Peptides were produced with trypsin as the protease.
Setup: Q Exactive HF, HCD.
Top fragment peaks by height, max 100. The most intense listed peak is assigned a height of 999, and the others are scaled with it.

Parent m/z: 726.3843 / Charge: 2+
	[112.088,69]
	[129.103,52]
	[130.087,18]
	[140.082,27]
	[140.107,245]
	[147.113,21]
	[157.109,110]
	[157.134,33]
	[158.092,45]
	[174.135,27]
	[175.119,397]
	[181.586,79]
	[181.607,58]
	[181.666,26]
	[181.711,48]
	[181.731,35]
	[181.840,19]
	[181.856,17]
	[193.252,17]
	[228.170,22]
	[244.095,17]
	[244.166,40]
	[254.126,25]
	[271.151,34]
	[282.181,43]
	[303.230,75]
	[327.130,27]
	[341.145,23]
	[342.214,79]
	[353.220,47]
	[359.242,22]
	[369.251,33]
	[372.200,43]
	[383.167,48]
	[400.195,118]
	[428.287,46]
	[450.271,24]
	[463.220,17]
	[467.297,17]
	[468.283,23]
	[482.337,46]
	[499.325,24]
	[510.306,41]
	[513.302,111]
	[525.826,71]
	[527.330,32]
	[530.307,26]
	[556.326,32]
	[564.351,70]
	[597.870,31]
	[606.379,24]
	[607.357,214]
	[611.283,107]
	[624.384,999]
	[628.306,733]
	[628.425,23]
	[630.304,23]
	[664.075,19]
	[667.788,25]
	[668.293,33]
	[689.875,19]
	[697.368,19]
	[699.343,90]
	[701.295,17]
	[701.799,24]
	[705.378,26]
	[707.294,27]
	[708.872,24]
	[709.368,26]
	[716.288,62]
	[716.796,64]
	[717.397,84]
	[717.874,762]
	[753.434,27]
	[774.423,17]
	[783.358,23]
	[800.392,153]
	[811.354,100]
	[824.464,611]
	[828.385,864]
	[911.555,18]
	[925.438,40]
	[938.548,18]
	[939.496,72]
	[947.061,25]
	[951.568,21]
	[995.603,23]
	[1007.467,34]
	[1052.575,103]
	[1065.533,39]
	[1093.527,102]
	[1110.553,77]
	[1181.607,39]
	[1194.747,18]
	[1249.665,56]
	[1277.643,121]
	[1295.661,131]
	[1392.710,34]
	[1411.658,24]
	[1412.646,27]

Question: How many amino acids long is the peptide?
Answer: Length: 12 residues.

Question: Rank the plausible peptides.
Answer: RNEIDAEPPAK(+56.03)R 90%

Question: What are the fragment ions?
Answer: 624.384: y5 | 828.385: b7 | 717.874: parent-NH3++ | 628.306: b5 | 824.464: y7 | 175.119: y1 | 607.357: y5-NH3 | 800.392: a7 | 1295.661: y11 | 1277.643: b11 | 400.195: b3 | 157.109: y1-H2O | 611.283: b5-NH3 | 1052.575: y9 | 1093.527: b10 | 811.354: b7-NH3 | 699.343: b6 | 342.214: y2-NH3 | 939.496: y8 | 112.088: imm R-NH3 | 383.167: b3-NH3 | 353.220: internal PAK(+56.03) | 158.092: y1-NH3 | 372.200: a3 | 510.306: y4-NH3 | 925.438: b8 | 1181.607: y10 | 1065.533: a10 | 271.151: b2 | 527.330: y4 | 753.434: y6 | 254.126: b2-NH3 | 450.271: internal PPAK(+56.03) | 359.242: y2 | 463.220: b8++ | 244.095: internal NE